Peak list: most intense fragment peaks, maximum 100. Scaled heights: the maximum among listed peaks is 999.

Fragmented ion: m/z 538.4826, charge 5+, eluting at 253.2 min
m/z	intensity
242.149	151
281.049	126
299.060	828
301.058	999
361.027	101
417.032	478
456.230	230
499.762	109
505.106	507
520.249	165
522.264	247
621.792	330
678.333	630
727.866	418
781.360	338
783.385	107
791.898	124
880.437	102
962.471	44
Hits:
1. AHPDVFNVLLQVLEDGRLTDSHGR	90%
Chemical formula: C117H186N36O37; Intensity explained: 45%; Bonds covered: 9 of 23; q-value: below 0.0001
Ions assigned: 242.149 = internal-LQ; 456.230 = y4; 499.762 = y9++; 520.249 = b5; 621.792 = y11++; 678.333 = y12++; 727.866 = y13++; 781.360 = b7; 783.385 = y14-NH3++; 791.898 = y14++; 880.437 = b8

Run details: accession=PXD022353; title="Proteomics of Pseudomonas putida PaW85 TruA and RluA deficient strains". This one is from Pseudomonas putida KT2440. The sample: strain: PaW85 (KT2440 isogenic); material: whole cells; genotype: wild type; medium: M9 glucose + casamino acids; time: mid-log phase. Proteolysis: trypsin. Measured on LTQ Orbitrap XL.